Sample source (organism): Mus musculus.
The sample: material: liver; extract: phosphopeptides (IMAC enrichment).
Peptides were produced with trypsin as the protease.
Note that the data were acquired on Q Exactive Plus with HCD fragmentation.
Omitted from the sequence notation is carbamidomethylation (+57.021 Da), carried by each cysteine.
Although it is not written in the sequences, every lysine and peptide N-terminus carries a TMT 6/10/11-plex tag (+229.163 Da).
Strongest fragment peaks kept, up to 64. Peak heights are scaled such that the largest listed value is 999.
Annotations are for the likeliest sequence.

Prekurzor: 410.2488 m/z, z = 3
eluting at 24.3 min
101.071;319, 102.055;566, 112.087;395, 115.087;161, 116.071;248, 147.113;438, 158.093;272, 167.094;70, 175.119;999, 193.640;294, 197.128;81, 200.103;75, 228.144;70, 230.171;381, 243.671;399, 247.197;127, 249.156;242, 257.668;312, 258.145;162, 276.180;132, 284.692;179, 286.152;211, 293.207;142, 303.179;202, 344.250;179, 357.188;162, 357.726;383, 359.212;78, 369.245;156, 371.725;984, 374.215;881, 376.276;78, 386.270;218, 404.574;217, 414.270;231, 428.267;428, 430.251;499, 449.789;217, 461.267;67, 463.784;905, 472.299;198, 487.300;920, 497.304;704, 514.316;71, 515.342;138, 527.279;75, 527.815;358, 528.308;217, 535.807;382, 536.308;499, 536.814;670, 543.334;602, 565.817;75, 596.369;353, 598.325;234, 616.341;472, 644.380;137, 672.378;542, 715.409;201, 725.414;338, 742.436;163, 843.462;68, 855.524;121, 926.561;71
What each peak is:
175.119: y1 +R
303.179: y2 +Q
374.215: y3 +A
487.300: y4 +I
616.341: y5 +E
715.409: y6 +V
843.462: y7 +Q
386.270: b1 +R
193.640: b1++
257.668: b2++ +Q
742.436: b4 +VE
371.725: b4++
855.524: b5 +I
428.267: b5++
926.561: b6 +A
463.784: b6++
527.815: b7++ +Q
158.093: y1-NH3
286.152: y2-NH3
357.188: y3-NH3
598.325: y5-H2O
497.304: b2-NH3
249.156: b2-NH3++
596.369: b3-NH3
725.414: b4-NH3
404.574: precursor-NH3+++
200.103: int AQ
101.071: immonium Q
102.055: immonium E
112.087: immonium R-NH3
230.171: cleaved tag
Ranked matches:
1. RQVEIAQR 99%
PTMs: only the fixed ones; Formula: C49[13C]4H94N17[15N]O15; Intensity explained: 61%; Residues whose order the peaks leave open: none